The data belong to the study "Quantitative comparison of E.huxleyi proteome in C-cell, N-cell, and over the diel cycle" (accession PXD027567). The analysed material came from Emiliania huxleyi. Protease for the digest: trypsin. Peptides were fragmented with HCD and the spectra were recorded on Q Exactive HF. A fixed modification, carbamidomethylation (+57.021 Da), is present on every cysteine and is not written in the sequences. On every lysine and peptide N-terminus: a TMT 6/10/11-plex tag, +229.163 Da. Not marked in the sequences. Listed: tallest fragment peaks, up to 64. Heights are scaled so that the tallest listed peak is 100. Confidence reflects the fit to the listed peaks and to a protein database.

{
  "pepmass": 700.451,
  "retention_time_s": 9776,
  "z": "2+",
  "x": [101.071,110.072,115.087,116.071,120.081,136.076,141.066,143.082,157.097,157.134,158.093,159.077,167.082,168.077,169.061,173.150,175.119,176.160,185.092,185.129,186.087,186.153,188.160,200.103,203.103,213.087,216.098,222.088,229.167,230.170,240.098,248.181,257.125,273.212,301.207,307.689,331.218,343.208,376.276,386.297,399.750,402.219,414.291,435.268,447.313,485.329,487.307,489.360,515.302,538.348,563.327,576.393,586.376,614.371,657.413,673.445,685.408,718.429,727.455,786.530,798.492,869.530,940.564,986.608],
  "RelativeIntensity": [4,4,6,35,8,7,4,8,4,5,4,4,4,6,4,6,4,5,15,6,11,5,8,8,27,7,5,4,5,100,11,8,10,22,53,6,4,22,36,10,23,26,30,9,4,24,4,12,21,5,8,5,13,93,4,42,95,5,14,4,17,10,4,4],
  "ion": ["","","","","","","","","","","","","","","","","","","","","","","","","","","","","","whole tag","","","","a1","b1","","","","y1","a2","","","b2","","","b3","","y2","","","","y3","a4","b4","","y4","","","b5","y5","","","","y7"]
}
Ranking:
- AIAELPSLK (prob. 99%)
Calculated monoisotopic mass: 1398.8852 Da
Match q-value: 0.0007
Order not fixed by the main ion series: none